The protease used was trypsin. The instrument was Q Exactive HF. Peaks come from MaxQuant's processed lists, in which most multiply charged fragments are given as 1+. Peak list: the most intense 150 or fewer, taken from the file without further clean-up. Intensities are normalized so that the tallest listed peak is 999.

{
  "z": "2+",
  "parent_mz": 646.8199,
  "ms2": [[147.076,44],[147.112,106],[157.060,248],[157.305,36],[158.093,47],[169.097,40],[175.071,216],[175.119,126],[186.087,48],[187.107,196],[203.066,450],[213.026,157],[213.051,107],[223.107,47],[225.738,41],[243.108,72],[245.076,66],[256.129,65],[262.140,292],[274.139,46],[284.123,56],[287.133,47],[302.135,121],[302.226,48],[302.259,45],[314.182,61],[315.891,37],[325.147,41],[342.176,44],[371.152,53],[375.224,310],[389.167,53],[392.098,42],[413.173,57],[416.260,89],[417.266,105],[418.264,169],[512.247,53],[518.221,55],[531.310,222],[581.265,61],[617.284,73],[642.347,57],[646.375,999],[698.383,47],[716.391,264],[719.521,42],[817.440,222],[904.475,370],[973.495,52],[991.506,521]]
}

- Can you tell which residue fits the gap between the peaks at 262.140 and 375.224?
  A residue mass of 113.084, that of leucine or isoleucine (L/I), matches the observed gap of 113.084.

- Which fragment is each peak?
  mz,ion
147.112,y1
262.140,y2
375.224,y3
531.310,y5
716.391,y7
817.440,y8
904.475,y9
991.506,y10
203.066,b2
302.135,b3
389.167,b4
642.347,y6-NH3
698.383,y7-H2O
973.495,y10-H2O
284.123,b3-H2O
371.152,b4-H2O
175.071,a2
274.139,a3
158.093,int. GQ-CO
169.097,int. VS-H2O
186.087,int. GQ
187.107,int. VS
243.108,int. GQG
287.133,int. TGQ
342.176,int. GQGV

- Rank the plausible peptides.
  SDVSSTGQGVIDK
Assignment confidence: very strong
Alternatives: none in contention

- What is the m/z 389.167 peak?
  mz=389.167; ion=b4; description=the first 4 residues (SDVS), charge 1+

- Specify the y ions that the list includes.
  y1, y2, y3, y5, y7, y8, y9 and y10.

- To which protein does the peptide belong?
  Nuclear receptor coactivator 2 (NCOA2, Q15596), residues 100 to 112.